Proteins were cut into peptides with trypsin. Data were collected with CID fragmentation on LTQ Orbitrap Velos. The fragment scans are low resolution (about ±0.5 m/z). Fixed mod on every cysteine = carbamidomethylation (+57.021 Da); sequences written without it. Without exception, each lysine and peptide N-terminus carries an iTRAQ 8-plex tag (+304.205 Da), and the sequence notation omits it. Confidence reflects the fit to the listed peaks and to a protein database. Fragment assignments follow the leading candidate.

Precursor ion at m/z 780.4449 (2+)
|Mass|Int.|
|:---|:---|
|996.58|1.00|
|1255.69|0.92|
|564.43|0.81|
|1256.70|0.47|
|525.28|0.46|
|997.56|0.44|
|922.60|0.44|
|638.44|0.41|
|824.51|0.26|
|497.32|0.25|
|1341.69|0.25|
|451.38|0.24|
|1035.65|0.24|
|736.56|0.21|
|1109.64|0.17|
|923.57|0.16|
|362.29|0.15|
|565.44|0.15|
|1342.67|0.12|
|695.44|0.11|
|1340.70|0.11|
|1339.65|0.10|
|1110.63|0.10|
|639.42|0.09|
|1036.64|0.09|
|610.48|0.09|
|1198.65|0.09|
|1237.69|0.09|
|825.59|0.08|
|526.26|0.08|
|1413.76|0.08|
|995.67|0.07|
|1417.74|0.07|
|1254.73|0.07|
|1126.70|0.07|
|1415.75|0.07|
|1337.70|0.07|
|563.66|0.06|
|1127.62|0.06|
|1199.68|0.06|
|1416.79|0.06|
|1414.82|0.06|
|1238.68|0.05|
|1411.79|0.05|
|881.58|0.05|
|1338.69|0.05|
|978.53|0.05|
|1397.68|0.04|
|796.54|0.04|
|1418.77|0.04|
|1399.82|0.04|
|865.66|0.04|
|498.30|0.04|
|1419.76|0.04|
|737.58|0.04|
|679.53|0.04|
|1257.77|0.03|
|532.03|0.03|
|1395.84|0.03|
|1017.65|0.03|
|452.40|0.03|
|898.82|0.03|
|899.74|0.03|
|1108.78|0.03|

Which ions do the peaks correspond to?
[(362.29, "b1"), (451.38, "y1"), (452.40, "y1 iso1"), (497.32, "a2"), (525.28, "b2"), (526.26, "b2 iso1"), (564.43, "y2"), (565.44, "y2 iso1"), (610.48, "a3"), (638.44, "b3"), (639.42, "b3 iso1"), (679.53, "y3"), (695.44, "b4"), (736.56, "y4"), (737.58, "y4 iso1"), (796.54, "a5"), (824.51, "b5"), (825.59, "b5 iso1"), (865.66, "y5"), (881.58, "b6"), (922.60, "y6"), (923.57, "y6 iso1"), (978.53, "b7-18"), (996.58, "b7"), (997.56, "b7 iso1"), (1017.65, "y7-18"), (1035.65, "y7"), (1036.64, "y7 iso1"), (1109.64, "b8"), (1110.63, "b8 iso1"), (1198.65, "y8"), (1199.68, "y8 iso1")]

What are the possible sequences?
GYIGEGDIK (firm, 99%)

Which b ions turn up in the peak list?
b1, b2, b3, b4, b5, b6, b7 and b8.

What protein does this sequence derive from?
Acyl-coenzyme A thioesterase 8 (Acot8, Q8VHK0, Rattus norvegicus), residues 214 to 222.

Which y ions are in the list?
y1, y2, y3, y4, y5, y6, y7 and y8.

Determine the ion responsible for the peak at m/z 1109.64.
Ion: b8. m/z: 1109.64. Corresponds to the first 8 residues (GYIGEGDI), charge 1+.